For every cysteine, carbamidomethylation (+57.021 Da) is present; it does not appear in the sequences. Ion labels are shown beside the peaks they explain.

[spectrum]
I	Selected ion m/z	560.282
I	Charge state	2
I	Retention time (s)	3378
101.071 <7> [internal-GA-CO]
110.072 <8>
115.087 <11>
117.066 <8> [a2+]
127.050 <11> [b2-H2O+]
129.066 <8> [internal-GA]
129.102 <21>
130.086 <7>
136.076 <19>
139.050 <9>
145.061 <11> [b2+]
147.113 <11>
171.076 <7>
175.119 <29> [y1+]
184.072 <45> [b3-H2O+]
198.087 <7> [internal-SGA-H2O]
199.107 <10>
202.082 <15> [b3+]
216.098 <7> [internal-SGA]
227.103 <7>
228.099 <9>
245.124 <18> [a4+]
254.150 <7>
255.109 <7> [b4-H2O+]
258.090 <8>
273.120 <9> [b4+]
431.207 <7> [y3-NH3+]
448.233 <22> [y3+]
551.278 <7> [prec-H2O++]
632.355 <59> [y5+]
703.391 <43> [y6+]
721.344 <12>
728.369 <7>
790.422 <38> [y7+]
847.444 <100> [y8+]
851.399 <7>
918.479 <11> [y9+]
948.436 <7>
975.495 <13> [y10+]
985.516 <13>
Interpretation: GSGAGSAALCLR
Match confidence: confident
Other possibilities: none found
Modifications: only the fixed ones
Elemental formula: C44H78N16O16S
Theoretical neutral mass: 1118.5502 Da
Backbone bonds with an ion: 8 of 11
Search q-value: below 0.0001
Protein match: XK-related protein 4 (Xkr4, Q5GH67)
Order not fixed by the main ion series: G1-S2, A8-L9, C10-L11

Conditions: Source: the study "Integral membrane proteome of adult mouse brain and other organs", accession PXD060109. In terms of species, the sample is from Mus musculus. Recorded for this sample: genotype: wild type; material: forebrain; extract: integral membrane fraction (carbonate-extracted); time: adult. Cleaved with trypsin.